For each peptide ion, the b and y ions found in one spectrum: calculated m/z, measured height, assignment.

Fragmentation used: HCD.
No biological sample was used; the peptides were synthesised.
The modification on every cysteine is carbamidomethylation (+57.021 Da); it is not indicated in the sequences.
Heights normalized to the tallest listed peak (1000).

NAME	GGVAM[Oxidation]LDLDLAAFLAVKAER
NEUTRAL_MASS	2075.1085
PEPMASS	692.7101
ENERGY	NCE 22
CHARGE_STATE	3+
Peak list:
175.119 20 <y1>
214.119 290 <b3>
285.156 280 <b4>
375.199 30 <y3>
393.745 10 <y7^2>
432.191 260 <b5>
467.279 10 <y8^2>
502.798 20 <y9^2>
503.294 40 <y4>
538.317 30 <y10^2>
545.275 200 <b6>
594.859 60 <y11^2>
602.362 30 <y5>
652.372 160 <y12^2>
660.302 50 <b7>
673.399 50 <y6>
708.914 220 <y13^2>
766.428 850 <y14^2>
773.386 30 <b8>
786.483 30 <y7>
822.970 1000 <y15^2>
888.413 10 <b9>
896.487 840 <y16^2>
932.006 590 <y17^2>
933.552 20 <y8>
1004.589 20 <y9>
1075.626 10 <y10>
1143.571 10 <b12>
$$$$

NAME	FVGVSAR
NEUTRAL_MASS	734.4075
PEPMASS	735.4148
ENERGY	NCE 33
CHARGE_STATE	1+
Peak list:
175.119 890 <y1>
246.156 130 <y2>
247.144 400 <b2>
304.166 1000 <b3>
333.188 130 <y3>
403.234 200 <b4>
489.278 110 <y5>
490.266 140 <b5>
561.303 70 <b6>
$$$$

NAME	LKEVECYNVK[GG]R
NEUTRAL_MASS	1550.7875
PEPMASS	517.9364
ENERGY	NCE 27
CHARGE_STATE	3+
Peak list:
175.119 220 <y1>
209.132 20 <y2^2>
242.186 230 <b2>
258.666 60 <y3^2>
300.174 20 <b5^2>
315.688 80 <y4^2>
371.229 120 <b3>
380.189 130 <b6^2>
397.219 90 <y5^2>
417.257 780 <y2>
461.721 40 <b7^2>
470.297 110 <b4>
477.235 190 <y6^2>
516.325 650 <y3>
518.742 110 <b8^2>
541.756 100 <y7^2>
568.276 20 <b9^2>
591.290 70 <y8^2>
599.340 180 <b5>
630.368 1000 <y4>
655.812 290 <y9^2>
719.859 480 <y10^2>
759.371 450 <b6>
793.432 310 <y5>
922.434 150 <b7>
953.462 140 <y6>
1036.477 160 <b8>
1082.505 110 <y7>
1135.545 20 <b9>
$$$$

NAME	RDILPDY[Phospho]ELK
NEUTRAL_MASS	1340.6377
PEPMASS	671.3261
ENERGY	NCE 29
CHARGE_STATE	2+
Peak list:
147.113 480 <y1>
260.197 500 <y2>
272.135 220 <b2>
385.219 250 <b3>
389.239 40 <y3>
477.210 90 <b7^2>
498.303 860 <b4>
541.731 50 <b8^2>
595.356 20 <b5>
632.269 360 <y4>
710.383 510 <b6>
747.296 40 <y5>
844.349 520 <y6>
953.413 160 <b7>
957.433 280 <y7>
1070.517 130 <y8>
1082.455 1000 <b8>
1185.544 50 <y9>
1195.539 640 <b9>
$$$$

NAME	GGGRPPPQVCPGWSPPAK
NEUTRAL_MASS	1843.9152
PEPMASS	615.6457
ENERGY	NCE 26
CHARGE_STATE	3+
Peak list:
147.113 40 <y1>
218.150 100 <y2>
261.643 80 <b6^2>
310.169 100 <b7^2>
315.203 20 <y3>
328.173 90 <b4>
374.198 380 <b8^2>
412.255 190 <y4>
420.224 370 <y8^2>
423.733 330 <b9^2>
499.287 100 <y5>
500.239 170 <y9^2>
503.748 470 <b10^2>
522.278 10 <b6>
673.825 30 <b13^2>
685.367 50 <y6>
717.341 60 <b14^2>
742.388 80 <y7>
747.390 350 <b8>
759.382 50 <y14^2>
839.441 1000 <y8>
846.458 320 <b9>
999.472 190 <y9>
1006.489 140 <b10>
1098.540 90 <y10>
$$$$

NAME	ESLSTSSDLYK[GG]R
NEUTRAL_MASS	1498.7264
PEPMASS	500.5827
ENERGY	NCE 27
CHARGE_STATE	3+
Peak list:
175.119 180 <y1>
209.132 10 <y2^2>
217.082 90 <b2>
290.664 100 <y3^2>
330.166 20 <b3>
347.206 130 <y4^2>
404.719 50 <y5^2>
417.198 30 <b4>
417.257 420 <y2>
448.235 160 <y6^2>
491.751 410 <y7^2>
542.275 390 <y8^2>
580.320 1000 <y3>
585.791 590 <y9^2>
642.333 110 <y10^2>
685.849 30 <y11^2>
693.404 330 <y4>
807.337 60 <b8>
808.431 290 <y5>
895.463 300 <y6>
982.495 270 <y7>
1083.543 30 <y8>
1170.575 30 <y9>
$$$$

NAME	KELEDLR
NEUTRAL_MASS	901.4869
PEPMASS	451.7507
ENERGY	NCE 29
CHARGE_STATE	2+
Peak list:
175.119 130 <y1>
258.145 20 <b2>
288.203 40 <y2>
615.298 30 <b5>
645.357 550 <y5>
728.383 20 <b6>
774.399 1000 <y6>
$$$$

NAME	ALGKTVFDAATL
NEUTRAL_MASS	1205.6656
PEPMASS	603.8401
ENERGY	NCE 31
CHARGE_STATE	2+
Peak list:
132.102 210 <y1>
185.128 220 <b2>
233.150 1000 <y2>
242.150 30 <b3>
304.187 30 <y3>
370.245 60 <b4>
416.732 170 <b8^2>
452.250 240 <b9^2>
471.293 70 <b5>
487.769 30 <b10^2>
538.293 150 <b11^2>
570.361 110 <b6>
717.429 80 <b7>
832.456 310 <b8>
903.493 390 <b9>
974.531 390 <b10>
1022.552 70 <y10>
1075.578 40 <b11>
$$$$

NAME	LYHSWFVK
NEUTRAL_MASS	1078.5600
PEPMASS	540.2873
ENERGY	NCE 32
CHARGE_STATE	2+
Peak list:
147.113 290 <y1>
246.181 120 <y2>
277.155 60 <b2>
393.250 50 <y3>
402.214 1000 <y6^2>
414.214 170 <b3>
483.745 320 <y7^2>
501.246 40 <b4>
579.329 100 <y4>
666.361 360 <y5>
687.325 40 <b5>
803.420 410 <y6>
834.393 100 <b6>
933.462 30 <b7>
966.483 80 <y7>
$$$$

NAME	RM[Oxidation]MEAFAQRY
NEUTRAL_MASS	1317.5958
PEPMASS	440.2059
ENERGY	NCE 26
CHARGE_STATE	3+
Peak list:
182.081 628 <y1>
269.143 57 <y4^2>
282.617 114 <b4^2>
304.144 114 <b2>
318.136 29 <b5^2>
338.182 57 <y2>
342.677 171 <y5^2>
435.184 229 <b3>
466.241 514 <y3>
537.278 1000 <y4>
564.227 400 <b4>
635.264 829 <b5>
684.346 428 <y5>
755.383 143 <y6>
782.332 200 <b6>
$$$$

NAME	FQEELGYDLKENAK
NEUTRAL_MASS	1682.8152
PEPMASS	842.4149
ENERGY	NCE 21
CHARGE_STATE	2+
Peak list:
147.113 70 <y1>
218.150 110 <y2>
276.134 550 <b2>
332.193 180 <y3>
405.177 250 <b3>
461.235 160 <y4>
534.219 380 <b4>
589.330 130 <y5>
640.330 40 <y11^2>
647.304 380 <b5>
702.414 350 <y6>
704.325 110 <b6>
704.851 520 <y12^2>
768.881 160 <y13^2>
769.362 160 <b13^2>
817.441 250 <y7>
867.388 130 <b7>
980.505 240 <y8>
982.415 230 <b8>
1037.526 1000 <y9>
1095.499 40 <b9>
1150.610 250 <y10>
1223.594 60 <b10>
1279.653 200 <y11>
1408.695 350 <y12>
$$$$